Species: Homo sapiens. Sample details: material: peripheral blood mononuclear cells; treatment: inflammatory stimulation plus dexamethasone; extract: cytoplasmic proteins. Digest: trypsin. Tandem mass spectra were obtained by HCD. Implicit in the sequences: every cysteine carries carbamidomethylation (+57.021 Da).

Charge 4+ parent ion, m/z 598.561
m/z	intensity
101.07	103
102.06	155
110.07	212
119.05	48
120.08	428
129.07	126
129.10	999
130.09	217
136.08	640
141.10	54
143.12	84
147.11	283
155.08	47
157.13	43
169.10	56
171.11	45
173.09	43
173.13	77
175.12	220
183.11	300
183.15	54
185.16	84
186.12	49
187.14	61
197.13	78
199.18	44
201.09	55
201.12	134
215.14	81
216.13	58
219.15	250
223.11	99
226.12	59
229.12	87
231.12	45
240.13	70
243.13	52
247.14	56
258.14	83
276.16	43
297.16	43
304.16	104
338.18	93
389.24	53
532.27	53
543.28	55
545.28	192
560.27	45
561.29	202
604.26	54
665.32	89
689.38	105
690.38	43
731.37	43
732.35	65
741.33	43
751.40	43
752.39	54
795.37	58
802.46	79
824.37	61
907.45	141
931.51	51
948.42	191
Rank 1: YSKHDM[Oxidation]NKVLDLELKGDIEK - 90%
Mods: oxidation on M6
Intensity explained: 43%
Backbone bonds with an ion: 8 of 19
Neutral mass: 2390.215 Da
Fragment ions:
101.07	103	?
102.06	155	imm(E)
110.07	212	imm(H)
119.05	48	?
120.08	428	?
129.07	126	?
129.10	999	y(1)-H2O
130.09	217	y(1)-NH3
136.08	640	imm(Y)
141.10	54	?
143.12	84	?
147.11	283	y(1)
155.08	47	?
157.13	43	?
169.10	56	?
171.11	45	?
173.09	43	?
173.13	77	?
175.12	220	?
183.11	300	?
183.15	54	?
185.16	84	?
186.12	49	?
187.14	61	?
197.13	78	?
199.18	44	?
201.09	55	?
201.12	134	?
215.14	81	?
216.13	58	?
219.15	250	?
223.11	99	a(2)
226.12	59	?
229.12	87	?
231.12	45	?
240.13	70	?
243.13	52	?
247.14	56	?
258.14	83	y(2)-H2O
276.16	43	y(2)
297.16	43	?
304.16	104	?
338.18	93	?
389.24	53	y(3)
532.27	53	?
543.28	55	y(5)-H2O
545.28	192	?
560.27	45	b(9)²⁺
561.29	202	y(5)
604.26	54	?
665.32	89	?
689.38	105	y(6)
690.38	43	?
731.37	43	?
732.35	65	?
741.33	43	?
751.40	43	?
752.39	54	?
795.37	58	?
802.46	79	y(7)
824.37	61	?
907.45	141	?
931.51	51	y(8)
948.42	191	?